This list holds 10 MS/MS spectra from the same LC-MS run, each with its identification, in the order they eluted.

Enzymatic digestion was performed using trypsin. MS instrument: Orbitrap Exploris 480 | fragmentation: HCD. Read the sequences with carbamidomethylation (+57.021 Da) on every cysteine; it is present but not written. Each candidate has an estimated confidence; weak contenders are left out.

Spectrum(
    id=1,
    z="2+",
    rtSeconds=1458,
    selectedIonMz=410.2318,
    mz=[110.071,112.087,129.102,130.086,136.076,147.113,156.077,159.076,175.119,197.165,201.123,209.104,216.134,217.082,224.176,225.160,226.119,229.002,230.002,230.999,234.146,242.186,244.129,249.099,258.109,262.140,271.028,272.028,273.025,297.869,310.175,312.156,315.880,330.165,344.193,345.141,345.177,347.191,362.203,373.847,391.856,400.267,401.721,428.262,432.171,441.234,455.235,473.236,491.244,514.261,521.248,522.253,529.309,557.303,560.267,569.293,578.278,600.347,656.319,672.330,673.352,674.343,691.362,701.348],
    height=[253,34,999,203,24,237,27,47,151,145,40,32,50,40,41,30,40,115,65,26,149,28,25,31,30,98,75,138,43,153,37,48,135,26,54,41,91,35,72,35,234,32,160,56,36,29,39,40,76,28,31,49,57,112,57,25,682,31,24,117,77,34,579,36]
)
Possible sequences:
1) KLSEQSK: near certain, 99%
Precursor mass error: -0.9 ppm; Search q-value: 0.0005
Explained peaks: 129.10 = y1-H2O; 130.09 = y1-NH3; 147.11 = y1; 201.12 = internal-LS; 216.13 = y2-H2O; 217.08 = internal-SE; 224.18 = b2-H2O; 225.16 = b2-NH3; 234.15 = y2; 242.19 = b2; 258.11 = internal-EQ; 312.16 = internal-LSE-H2O; 330.17 = internal-LSE; 344.19 = y3-H2O; 345.14 = internal-SEQ; 345.18 = y3-NH3; 362.20 = y3; 401.72 = precursor-NH3^2; 432.17 = internal-SEQS; 441.23 = b4-NH3; 473.24 = y4-H2O; 491.24 = y4; 560.27 = y5-H2O; 569.29 = b5-NH3; 578.28 = y5; 656.32 = b6-NH3; 673.35 = b6; 691.36 = y6

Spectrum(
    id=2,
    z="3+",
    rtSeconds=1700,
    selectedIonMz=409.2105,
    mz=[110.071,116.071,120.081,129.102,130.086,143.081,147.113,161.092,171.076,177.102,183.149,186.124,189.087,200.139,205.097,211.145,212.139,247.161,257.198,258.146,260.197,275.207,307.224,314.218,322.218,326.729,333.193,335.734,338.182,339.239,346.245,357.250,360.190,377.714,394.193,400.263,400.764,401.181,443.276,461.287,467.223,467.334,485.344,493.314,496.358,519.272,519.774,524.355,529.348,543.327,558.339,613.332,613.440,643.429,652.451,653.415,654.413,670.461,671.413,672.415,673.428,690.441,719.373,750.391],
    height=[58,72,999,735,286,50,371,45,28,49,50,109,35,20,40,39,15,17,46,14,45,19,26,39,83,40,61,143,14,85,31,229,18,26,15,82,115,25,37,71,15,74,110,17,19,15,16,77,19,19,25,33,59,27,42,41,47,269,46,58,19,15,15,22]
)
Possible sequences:
1) STSTVHSHLEK: very likely, 90%
Precursor mass error: -0.2 ppm; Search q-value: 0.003
Explained peaks: 110.07 = immonium H; 129.10 = y1-H2O; 130.09 = y1-NH3; 147.11 = y1; 161.09 = a2; 171.08 = b2-H2O; 189.09 = b2; 258.15 = y2-H2O; 519.27 = y9^2; 519.77 = y9^2+i; 613.33 = y5; 750.39 = y6
Probable co-eluting peptide: FGKKPIK, charge 2, m/z 409.27; its peaks: 205.10 = b2; 260.20 = y2; 333.19 = b3; 357.25 = y3; 461.29 = b4; 485.34 = y4; 558.34 = b5; 613.44 = y5; 670.46 = y6

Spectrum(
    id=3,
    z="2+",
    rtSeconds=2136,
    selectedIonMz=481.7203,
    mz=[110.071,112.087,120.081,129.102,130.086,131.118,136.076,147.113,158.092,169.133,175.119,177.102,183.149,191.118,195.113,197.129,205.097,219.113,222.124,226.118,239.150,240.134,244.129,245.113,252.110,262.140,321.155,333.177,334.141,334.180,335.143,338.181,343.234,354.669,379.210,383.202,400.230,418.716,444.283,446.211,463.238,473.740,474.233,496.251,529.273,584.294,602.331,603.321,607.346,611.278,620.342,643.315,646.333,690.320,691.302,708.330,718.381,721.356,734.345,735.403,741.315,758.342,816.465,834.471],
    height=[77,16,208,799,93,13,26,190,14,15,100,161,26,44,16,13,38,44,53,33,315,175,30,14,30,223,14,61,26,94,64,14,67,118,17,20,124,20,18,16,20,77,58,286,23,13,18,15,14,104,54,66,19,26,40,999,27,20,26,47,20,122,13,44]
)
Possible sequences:
1) GFDNEPQR: near certain, 99%
Precursor mass error: +0.7 ppm; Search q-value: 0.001
Explained peaks: 112.09 = immonium R-NH3; 120.08 = immonium F; 158.09 = y1-NH3; 175.12 = y1; 177.10 = a2; 205.10 = b2; 383.20 = y3-NH3; 400.23 = y3; 529.27 = y4; 643.32 = y5; 741.32 = y6-NH3; 758.34 = y6
Probable co-eluting peptide: KVQYTPVK, charge 2, m/z 481.79; its peaks: 147.11 = y1; 343.23 = y3; 444.28 = y4; 607.35 = y5; 620.34 = b5; 735.40 = y6; 816.47 = b7; 834.47 = y7

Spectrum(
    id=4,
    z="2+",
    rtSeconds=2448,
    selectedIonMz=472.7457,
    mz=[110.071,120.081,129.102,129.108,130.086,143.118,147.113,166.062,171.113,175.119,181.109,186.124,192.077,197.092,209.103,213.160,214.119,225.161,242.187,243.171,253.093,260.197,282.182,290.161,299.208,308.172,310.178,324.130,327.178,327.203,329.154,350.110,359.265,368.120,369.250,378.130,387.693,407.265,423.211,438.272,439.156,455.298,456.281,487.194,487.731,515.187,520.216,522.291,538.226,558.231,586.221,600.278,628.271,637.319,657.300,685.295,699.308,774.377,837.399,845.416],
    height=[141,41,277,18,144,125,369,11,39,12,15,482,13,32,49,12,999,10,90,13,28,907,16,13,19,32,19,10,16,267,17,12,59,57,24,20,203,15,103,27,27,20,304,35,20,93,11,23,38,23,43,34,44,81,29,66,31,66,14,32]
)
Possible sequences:
1) VAHDDFIK: near certain, 99%
Precursor mass error: +0.5 ppm; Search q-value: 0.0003
Explained peaks: 110.07 = immonium H; 120.08 = immonium F; 129.10 = y1-H2O; 130.09 = y1-NH3; 143.12 = a2; 147.11 = y1; 171.11 = b2; 181.11 = internal-AH-CO; 209.10 = internal-AH; 242.19 = y2-H2O; 243.17 = y2-NH3; 253.09 = internal-HD; 260.20 = y2; 290.16 = b3-H2O; 308.17 = b3; 324.13 = internal-AHD; 368.12 = internal-HDD; 378.13 = internal-DDF; 387.69 = y6^2; 407.27 = y3; 423.21 = y7^2; 439.16 = internal-AHDD; 515.19 = internal-HDDF; 520.22 = b5-H2O; 522.29 = y4; 538.23 = b5; 637.32 = y5; 657.30 = a6; 685.30 = b6; 774.38 = y6; 845.42 = y7

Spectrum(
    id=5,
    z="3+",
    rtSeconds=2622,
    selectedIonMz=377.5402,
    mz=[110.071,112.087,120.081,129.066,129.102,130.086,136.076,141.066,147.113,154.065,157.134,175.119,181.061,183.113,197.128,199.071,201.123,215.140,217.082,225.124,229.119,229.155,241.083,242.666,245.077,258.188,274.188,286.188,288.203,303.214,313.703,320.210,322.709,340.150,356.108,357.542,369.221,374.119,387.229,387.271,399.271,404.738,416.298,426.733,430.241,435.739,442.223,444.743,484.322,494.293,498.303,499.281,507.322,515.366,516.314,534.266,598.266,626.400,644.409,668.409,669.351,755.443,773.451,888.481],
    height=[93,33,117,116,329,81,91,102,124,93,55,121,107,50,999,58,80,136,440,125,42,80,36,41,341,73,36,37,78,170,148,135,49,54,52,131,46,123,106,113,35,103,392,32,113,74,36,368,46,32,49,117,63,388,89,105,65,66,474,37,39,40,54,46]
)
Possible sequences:
1) ELDEEVIRK: near certain, 99%
Precursor mass error: +0.8 ppm; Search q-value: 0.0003
Explained peaks: 112.09 = immonium R-NH3; 129.10 = y1-H2O; 130.09 = y1-NH3; 147.11 = y1; 215.14 = a2; 225.12 = b2-H2O; 258.19 = y4^2; 286.19 = y2-NH3; 303.21 = y2; 313.70 = y5-H2O^2; 322.71 = y5^2; 340.15 = b3-H2O; 356.11 = internal-DEE-H2O; 374.12 = internal-DEE; 387.23 = y6^2; 399.27 = y3-NH3; 416.30 = y3; 435.74 = y7-H2O^2; 444.74 = y7^2; 498.30 = internal-EVIR; 515.37 = y4; 626.40 = y5-H2O; 644.41 = y5; 755.44 = y6-H2O; 773.45 = y6; 888.48 = y7

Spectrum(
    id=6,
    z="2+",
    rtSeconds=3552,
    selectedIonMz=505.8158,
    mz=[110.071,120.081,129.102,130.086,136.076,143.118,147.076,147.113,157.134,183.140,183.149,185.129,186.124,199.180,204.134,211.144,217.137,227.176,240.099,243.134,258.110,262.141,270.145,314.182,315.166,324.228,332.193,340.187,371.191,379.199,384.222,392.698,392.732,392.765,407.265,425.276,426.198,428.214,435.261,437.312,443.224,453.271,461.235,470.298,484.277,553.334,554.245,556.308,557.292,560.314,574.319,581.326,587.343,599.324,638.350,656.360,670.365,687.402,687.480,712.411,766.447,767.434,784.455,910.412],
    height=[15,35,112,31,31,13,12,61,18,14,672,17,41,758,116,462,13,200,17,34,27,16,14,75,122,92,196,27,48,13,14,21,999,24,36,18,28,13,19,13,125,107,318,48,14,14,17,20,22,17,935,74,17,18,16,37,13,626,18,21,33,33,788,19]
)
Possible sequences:
1) LLPLIEQGK: near certain, 99%
Precursor mass error: -0.1 ppm; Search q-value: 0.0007
Explained peaks: 129.10 = y1-H2O; 130.09 = y1-NH3; 147.11 = y1; 183.15 = internal-LP-CO; 186.12 = y2-H2O; 199.18 = a2; 204.13 = y2; 211.14 = internal-LP; 227.18 = b2; 240.10 = internal-EQ-H2O; 243.13 = internal-IE; 258.11 = internal-EQ; 314.18 = y3-H2O; 315.17 = y3-NH3; 324.23 = b3; 332.19 = y3; 371.19 = internal-IEQ; 384.22 = y7-NH3^2; 392.73 = y7^2; 428.21 = internal-IEQG; 437.31 = b4; 443.22 = y4-H2O; 453.27 = internal-PLIE; 461.24 = y4; 484.28 = internal-LIEQ; 556.31 = y5-H2O; 557.29 = y5-NH3; 574.32 = y5; 581.33 = internal-PLIEQ; 638.35 = internal-PLIEQG; 687.40 = y6; 766.45 = y7-H2O; 767.43 = y7-NH3; 784.46 = y7

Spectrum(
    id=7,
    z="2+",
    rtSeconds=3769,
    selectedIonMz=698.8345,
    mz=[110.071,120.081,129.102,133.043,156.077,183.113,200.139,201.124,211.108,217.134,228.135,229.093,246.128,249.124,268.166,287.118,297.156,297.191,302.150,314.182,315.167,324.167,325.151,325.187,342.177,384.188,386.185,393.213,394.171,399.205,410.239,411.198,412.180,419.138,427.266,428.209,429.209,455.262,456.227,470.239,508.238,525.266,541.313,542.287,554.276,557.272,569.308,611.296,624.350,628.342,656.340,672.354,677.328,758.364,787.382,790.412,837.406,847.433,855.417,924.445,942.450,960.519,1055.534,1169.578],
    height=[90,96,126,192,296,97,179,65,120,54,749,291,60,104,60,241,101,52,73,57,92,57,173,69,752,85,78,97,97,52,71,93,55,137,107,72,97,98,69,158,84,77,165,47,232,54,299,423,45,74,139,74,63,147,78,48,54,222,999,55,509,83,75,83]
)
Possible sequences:
1) EFCLGLEQAMAK: very likely, 90%
Precursor mass error: +1.3 ppm; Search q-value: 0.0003
Explained peaks: 120.08 = immonium F; 129.10 = y1-H2O; 133.04 = immonium C(cam); 200.14 = y2-H2O; 201.12 = y2-NH3; 249.12 = a2; 419.14 = b3-H2O; 677.33 = y6; 790.41 = y7; 847.43 = y8; 960.52 = y9

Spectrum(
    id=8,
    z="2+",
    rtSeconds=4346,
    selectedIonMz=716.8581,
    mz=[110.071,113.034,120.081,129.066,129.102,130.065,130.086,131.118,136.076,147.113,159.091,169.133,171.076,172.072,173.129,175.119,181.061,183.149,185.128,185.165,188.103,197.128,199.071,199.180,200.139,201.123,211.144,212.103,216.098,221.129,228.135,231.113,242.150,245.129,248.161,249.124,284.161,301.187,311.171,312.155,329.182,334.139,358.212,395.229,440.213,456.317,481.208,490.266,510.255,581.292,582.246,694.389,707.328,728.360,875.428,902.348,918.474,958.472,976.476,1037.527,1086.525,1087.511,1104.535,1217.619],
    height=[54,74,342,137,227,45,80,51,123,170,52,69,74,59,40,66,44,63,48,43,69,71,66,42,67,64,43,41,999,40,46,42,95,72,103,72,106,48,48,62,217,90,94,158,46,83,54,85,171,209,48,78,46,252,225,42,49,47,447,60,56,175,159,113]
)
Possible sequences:
1) TNLQTFFADFTK: near certain, 99%
Precursor mass error: -1.2 ppm; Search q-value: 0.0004
Explained peaks: 120.08 = immonium F; 129.10 = y1-H2O; 130.09 = y1-NH3; 147.11 = y1; 188.10 = a2; 199.07 = b2-NH3; 200.14 = internal-NL-CO; 216.10 = b2; 221.13 = internal-TF-CO; 228.14 = internal-NL; 231.11 = internal-TF-H2O; 242.15 = internal-LQ; 248.16 = y2; 249.12 = internal-TF; 301.19 = a3; 311.17 = b3-H2O; 312.16 = b3-NH3; 329.18 = b3; 334.14 = internal-FAD; 395.23 = y3; 440.21 = b4-NH3; 481.21 = internal-FFAD; 490.27 = internal-LQTF; 510.26 = y4; 581.29 = y5; 728.36 = y6; 875.43 = y7; 958.47 = y8-H2O; 976.48 = y8; 1086.53 = y9-H2O; 1087.51 = y9-NH3; 1104.54 = y9; 1217.62 = y10

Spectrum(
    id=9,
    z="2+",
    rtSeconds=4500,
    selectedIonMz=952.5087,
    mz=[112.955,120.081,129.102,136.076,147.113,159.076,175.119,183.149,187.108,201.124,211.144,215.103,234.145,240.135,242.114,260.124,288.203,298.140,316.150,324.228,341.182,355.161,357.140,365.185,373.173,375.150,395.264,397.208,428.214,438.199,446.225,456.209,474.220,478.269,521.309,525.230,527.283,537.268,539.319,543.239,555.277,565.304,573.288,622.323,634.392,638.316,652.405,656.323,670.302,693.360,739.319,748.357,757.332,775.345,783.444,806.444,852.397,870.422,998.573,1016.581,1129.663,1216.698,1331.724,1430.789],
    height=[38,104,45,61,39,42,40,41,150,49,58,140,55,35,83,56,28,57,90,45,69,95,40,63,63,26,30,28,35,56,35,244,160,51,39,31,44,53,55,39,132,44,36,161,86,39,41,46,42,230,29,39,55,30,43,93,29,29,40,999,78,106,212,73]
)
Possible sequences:
1) DVTGTVDSIPLIAGSIMSK: near certain, 99%
Precursor mass error: +2.9 ppm; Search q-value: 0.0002
Explained peaks: 129.10 = y1-H2O; 147.11 = y1; 159.08 = internal-TG; 183.15 = internal-IP-CO; 187.11 = a2; 201.12 = internal-VT; 211.14 = internal-IP; 215.10 = b2; 234.15 = y2; 242.11 = internal-TGT-H2O; 260.12 = internal-TGT; 298.14 = b3-H2O; 316.15 = b3; 324.23 = internal-IPL; 355.16 = b4-H2O; 365.19 = y3; 373.17 = b4; 395.26 = internal-PLIA; 446.23 = a5; 456.21 = b5-H2O; 474.22 = b5; 478.27 = y4; 539.32 = internal-PLIAGS; 555.28 = b6-H2O; 565.30 = y5; 573.29 = b6; 622.32 = y6; 670.30 = b7-H2O; 693.36 = y7; 757.33 = b8-H2O; 775.35 = b8; 806.44 = y8; 870.42 = b9-H2O; 998.57 = y10-H2O; 1016.58 = y10; 1129.66 = y11; 1216.70 = y12; 1331.72 = y13; 1430.79 = y14

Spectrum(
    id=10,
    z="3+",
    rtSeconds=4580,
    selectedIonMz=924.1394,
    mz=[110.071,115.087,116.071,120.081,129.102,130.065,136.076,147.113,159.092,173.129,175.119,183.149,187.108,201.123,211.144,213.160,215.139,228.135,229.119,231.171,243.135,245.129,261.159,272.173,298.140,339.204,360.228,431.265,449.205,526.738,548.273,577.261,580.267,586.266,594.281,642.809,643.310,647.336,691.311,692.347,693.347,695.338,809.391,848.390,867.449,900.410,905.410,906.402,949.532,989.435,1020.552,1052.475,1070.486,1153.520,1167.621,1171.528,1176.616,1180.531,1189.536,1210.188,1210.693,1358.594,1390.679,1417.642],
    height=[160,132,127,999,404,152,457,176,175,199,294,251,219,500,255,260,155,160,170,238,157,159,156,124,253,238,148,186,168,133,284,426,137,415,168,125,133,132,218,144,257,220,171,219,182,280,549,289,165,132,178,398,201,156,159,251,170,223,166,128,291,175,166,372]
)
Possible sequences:
1) KSGAFVVMSIFVNPLQFGPNEDFAR: very likely, 90%
Precursor mass error: +0.5 ppm; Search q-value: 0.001
Explained peaks: 120.08 = immonium F; 175.12 = y1; 339.20 = internal-PLQ; 360.23 = internal-IFV; 526.74 = y9^2; 848.39 = y7; 905.41 = y8; 1020.55 = b10; 1052.48 = y9; 1167.62 = b11; 1180.53 = y10; 1390.68 = y12